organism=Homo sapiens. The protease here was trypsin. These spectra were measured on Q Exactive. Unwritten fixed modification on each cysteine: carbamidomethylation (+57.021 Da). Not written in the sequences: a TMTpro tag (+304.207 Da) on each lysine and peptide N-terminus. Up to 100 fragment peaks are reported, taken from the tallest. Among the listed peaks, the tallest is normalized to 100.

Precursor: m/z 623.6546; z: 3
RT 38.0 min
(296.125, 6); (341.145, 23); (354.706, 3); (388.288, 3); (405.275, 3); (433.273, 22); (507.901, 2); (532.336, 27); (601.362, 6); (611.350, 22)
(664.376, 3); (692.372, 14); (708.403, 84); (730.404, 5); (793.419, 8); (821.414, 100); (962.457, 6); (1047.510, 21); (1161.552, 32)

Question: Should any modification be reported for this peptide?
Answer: No, nothing to report.

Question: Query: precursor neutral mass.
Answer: That works out to 1867.942 Da: (m/z − 1.00728) × 3.

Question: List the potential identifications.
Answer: QVCEPENPCK (almost certain, 99%)

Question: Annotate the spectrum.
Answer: 341.145 = internal PEN, 354.706 = y3^2+, 405.275 = a1, 433.273 = b1, 532.336 = b2, 611.350 = y2, 664.376 = a3, 692.372 = b3, 708.403 = y3, 793.419 = a4, 821.414 = b4, 1047.510 = b6, 1161.552 = b7

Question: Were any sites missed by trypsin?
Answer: There are none.

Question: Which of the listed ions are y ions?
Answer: y2 and y3.

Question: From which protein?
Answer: Thrombospondin-2 (THBS2, P35442), residues 644 to 653.